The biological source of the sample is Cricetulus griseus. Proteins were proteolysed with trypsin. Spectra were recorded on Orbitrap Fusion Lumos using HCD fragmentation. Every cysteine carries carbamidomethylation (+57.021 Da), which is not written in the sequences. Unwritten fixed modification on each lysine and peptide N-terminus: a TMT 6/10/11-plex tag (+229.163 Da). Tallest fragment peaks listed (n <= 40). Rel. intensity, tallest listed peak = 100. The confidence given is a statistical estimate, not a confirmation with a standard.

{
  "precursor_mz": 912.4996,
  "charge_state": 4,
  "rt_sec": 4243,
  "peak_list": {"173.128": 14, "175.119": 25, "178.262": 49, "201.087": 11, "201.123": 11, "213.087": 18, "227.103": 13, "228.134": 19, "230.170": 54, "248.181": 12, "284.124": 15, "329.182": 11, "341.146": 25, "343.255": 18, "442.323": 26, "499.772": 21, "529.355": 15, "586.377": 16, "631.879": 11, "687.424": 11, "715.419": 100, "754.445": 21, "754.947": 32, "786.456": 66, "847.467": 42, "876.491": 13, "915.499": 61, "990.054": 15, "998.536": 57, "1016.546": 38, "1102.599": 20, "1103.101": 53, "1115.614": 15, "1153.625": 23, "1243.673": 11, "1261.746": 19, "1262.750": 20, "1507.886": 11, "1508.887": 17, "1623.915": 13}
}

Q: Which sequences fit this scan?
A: {"IVSGEAETVQVTPENLQDFVGKPVFTVER": 0.99}

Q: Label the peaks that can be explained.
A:
173.128  int(TV-CO)
175.119  y(1)+
201.087  int(EA)
201.123  int(TV)
227.103  int(PE)
228.134  int(VQ)
230.170  whole tag
329.182  int(TVQ)
341.146  int(PEN)
343.255  b(1)+
442.323  b(2)+
529.355  b(3)+
586.377  b(4)+
687.424  a(5)+
715.419  b(5)+
754.445  y(11)++
754.947  y(11)++ isotope
786.456  b(6)+
847.467  y(7)+
915.499  b(7)+
998.536  b(8)-H2O+
1016.546  b(8)+
1102.599  y(17)++
1115.614  b(9)+
1243.673  b(10)+
1261.746  y(9)+
1262.750  y(9)+ isotope
1507.886  y(11)+
1508.887  y(11)+ isotope

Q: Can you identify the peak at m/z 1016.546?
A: m/z 1016.546, ion b(8)+, the first 8 residues (IVSGEAET), charge 1+.